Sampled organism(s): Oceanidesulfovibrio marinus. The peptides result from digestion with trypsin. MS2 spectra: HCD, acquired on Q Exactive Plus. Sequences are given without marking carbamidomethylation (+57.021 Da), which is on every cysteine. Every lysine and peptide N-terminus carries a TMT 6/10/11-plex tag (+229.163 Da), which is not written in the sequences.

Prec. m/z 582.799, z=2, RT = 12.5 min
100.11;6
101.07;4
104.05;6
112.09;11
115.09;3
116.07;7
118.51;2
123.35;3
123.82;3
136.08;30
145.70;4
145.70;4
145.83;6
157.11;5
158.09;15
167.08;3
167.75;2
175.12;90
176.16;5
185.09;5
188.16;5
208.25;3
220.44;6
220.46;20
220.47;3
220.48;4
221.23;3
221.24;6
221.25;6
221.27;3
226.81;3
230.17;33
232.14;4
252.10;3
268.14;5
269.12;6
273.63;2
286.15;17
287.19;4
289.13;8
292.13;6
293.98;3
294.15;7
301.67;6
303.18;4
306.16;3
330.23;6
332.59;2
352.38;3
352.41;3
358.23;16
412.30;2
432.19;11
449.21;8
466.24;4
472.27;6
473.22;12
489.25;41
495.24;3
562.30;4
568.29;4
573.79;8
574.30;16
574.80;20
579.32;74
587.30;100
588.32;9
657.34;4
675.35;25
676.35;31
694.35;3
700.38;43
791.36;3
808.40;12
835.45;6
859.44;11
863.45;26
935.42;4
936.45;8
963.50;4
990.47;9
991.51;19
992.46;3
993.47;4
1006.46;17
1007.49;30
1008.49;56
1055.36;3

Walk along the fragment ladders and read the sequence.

The precursor at m/z 582.799 with charge 2+ has a neutral mass of 1163.583 Da.

Series: y; read from: C-terminus; start: water plus a proton (19.018):
y1 175.12: +156.10 = R
y2 306.16: +131.04 = M
y 676.35: +370.19 = a gap, left open
y 791.36: +115.01 = D
Going from the last y ion to the whole peptide (MH+): 373.23 = a gap that fits G + S, after taking off the terminal +229.16 (order open)

b series | from N-terminus | start H+ (1.007):
b1 287.19: +286.18 = G with the terminal +229.16
b3 489.25: +202.06 = a gap that fits A + M, or D + S (order open)
b4 588.32: +99.07 = V
b5 675.35: +87.03 = S
b7 859.44: +184.09 = a gap that fits P + S (order open)
b8 990.47: +131.03 = M
MH+ less water exceeds the last b ion by 156.11, corresponding to R

The complement of y 791.36 lies 87.05 from b 287.19: S

Sequence with mass gaps: GSDVS[gap 184.09]MR.

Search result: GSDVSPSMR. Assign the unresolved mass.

184.09: PS, 184.085 by calculation
Whole peptide: calculated 1163.581 Da, measured 1163.583.

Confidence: 0.99
Assigned peaks:
175.12,y1
489.25,b3
230.17,cleaved tag
676.35,y6
675.35,b5
158.09,y1-17
473.22,y4-17
859.44,b7
112.09,imm(R-17)
990.47,b8
588.32,b4
289.13,y2-17
573.79,precursor-18^2
104.05,imm(M)
157.11,y1-18
657.34,b5-18
287.19,b1
791.36,y7
306.16,y2
Probably mixed in: QNDLYQR, 2+, precursor 583.31. Ions: y2 303.18, y3 466.24, b2 472.27, y4 579.32, b3 587.30, y5 694.35, b4 700.38, y6 808.40, b5 863.45, b6 991.51